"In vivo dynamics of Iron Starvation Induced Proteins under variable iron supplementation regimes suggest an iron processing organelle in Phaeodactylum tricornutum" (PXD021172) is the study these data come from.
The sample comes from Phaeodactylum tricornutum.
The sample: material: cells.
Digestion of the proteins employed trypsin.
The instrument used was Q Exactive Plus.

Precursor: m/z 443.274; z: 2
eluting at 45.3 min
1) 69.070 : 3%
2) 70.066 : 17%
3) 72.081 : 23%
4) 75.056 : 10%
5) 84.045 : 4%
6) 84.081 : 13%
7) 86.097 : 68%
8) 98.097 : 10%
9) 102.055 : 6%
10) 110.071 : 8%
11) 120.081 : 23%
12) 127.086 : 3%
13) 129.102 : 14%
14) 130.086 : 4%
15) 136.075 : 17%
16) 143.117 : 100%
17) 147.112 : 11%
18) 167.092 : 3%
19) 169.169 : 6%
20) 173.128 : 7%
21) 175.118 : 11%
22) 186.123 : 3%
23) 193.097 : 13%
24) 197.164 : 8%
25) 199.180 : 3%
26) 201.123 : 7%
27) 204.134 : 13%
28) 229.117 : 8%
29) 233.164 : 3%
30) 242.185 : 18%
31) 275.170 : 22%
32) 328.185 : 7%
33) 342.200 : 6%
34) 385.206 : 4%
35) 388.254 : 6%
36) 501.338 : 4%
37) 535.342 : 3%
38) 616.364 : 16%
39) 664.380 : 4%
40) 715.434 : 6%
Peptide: (cam)-IVDLIAGK - fairly high
Modified residues: carbamidomethylation on the N-terminus; Chemical formula: C40H72N10O12; Calculated mass: 884.5331 Da; Intensity explained: 69%; Backbone bonds with an ion: 7 of 7; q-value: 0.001; Protein match: Redoxin domain-containing protein (PTTT1_LOCUS50201, A0A8J9X9T1); Protein positions: 72-79; Protein's organism: Phaeodactylum tricornutum; Measured neutral mass: 884.533 Da
Peaks accounted for:
* 72.081 = imm. V
* 84.081 = imm. K-NH3
* 86.097 = imm. L/I
* 129.102 = y1-H2O
* 130.086 = y1-NH3
* 143.117 = a1
* 147.112 = y1
* 186.123 = y2-H2O
* 201.123 = int(DL-CO)
* 204.134 = y2
* 229.117 = int(DL)
* 242.185 = a2
* 275.170 = y3
* 328.185 = int(VDL)
* 342.200 = int(DLI)
* 385.206 = b3
* 388.254 = y4
* 501.338 = y5
* 616.364 = y6
* 715.434 = y7